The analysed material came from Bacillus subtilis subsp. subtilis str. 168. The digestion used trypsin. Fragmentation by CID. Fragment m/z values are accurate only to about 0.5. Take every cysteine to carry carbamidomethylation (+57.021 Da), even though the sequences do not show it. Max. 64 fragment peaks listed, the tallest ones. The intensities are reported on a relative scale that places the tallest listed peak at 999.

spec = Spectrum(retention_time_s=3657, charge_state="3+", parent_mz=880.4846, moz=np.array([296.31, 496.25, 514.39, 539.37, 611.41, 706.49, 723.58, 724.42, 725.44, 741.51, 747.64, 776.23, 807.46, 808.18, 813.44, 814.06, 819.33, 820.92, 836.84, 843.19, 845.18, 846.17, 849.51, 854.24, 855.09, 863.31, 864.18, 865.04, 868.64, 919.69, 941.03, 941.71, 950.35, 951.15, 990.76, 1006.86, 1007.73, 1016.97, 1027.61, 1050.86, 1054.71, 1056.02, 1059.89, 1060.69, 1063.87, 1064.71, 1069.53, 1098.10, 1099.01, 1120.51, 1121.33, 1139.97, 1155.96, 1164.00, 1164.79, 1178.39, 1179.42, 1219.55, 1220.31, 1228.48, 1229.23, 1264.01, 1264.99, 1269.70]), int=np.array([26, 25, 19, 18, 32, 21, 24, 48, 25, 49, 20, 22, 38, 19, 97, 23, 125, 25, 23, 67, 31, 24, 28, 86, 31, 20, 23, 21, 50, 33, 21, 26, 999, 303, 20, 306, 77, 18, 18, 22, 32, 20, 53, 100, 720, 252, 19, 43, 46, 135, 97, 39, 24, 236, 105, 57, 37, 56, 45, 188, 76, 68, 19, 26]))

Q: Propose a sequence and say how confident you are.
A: LAESLNLPLEQIMHMPQHILLAK
Confidence: 0.99

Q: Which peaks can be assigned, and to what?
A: y8 = 919.69, y14(2+) = 845.18, y16(2+) = 950.35, y17(2+) = 1006.86, y18(2+) = 1063.87, y19(2+) = 1120.51, y20(2+) = 1164.00, y21(2+) = 1228.48, y21(3+) = 819.33, b7 = 741.51, b5-H2O = 496.25, b7-NH3 = 724.42, y21-H2O(3+) or y21-NH3(3+) = 813.44, b7-NH3 isotope = 725.44

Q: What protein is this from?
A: Uncharacterized protein YycC (yycC, P37481), residues 14 to 36.

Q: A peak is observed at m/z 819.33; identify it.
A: The peak at m/z 819.33 comes from y21(3+), that is, the last 21 residues (ESLNLPLEQIMHMPQHILLAK), charge 3+.

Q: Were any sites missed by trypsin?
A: It has none.